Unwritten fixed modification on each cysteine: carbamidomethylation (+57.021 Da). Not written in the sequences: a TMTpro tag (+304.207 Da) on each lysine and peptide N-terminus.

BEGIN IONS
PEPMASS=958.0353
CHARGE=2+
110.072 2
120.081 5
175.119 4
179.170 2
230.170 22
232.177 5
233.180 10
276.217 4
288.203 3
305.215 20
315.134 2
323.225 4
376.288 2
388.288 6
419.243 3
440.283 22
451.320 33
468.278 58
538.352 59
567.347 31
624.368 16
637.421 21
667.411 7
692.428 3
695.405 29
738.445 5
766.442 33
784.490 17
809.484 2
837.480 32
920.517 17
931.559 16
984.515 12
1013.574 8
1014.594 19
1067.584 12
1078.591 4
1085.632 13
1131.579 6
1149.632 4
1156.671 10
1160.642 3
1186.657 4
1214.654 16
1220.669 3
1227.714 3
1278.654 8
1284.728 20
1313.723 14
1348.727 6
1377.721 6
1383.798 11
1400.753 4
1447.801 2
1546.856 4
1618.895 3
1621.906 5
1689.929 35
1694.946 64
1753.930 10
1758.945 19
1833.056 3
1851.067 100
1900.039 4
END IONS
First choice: YVGAAAM[+15.9949]FFVSK (99%)
Mods: oxidation on M7
Mass error: -0.5 ppm
Share of listed intensity explained: 64%
Bonds covered: 11 of 11
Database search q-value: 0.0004
Protein: Prostaglandin E synthase 2 (PTGES2, A0A9F2W9U4)
Organism: Python bivittatus
Peaks accounted for: {"y1": 451.320, "y2": 538.352, "y3": 637.421, "y4": 784.490, "y5": 931.559, "y6": 1078.591, "y7": 1149.632, "y8": 1220.669, "y10": 1348.727, "y11": 1447.801, "b1": 468.278, "b2": 567.347, "b3": 624.368, "b4": 695.405, "b5": 766.442, "b6": 837.480, "b7": 984.515, "b8": 1131.579, "b9": 1278.654, "b10": 1377.721, "y6-CH4SO": 1014.594, "y7-CH4SO": 1085.632, "y8-CH4SO": 1156.671, "y9-CH4SO": 1227.714, "y10-CH4SO": 1284.728, "y11-CH4SO": 1383.798, "b7-CH4SO": 920.517, "b8-CH4SO": 1067.584, "b9-CH4SO": 1214.654, "b10-CH4SO": 1313.723, "b11-CH4SO": 1400.753, "a1": 440.283, "a4": 667.411, "a5": 738.445, "a6": 809.484, "immonium F": 120.081, "intact tag": 305.215}

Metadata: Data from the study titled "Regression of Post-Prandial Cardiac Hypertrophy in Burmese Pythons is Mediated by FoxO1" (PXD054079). Organism of origin: Python bivittatus. Recorded for this sample: material: heart ventricle tissue; mixed: pooled feeding timepoints (TMT multiplex). Digestion of the proteins employed trypsin. Run on Q Exactive HF-X. The peak lists were processed by MaxQuant, which moves fragments of known charge to their 1+ m/z.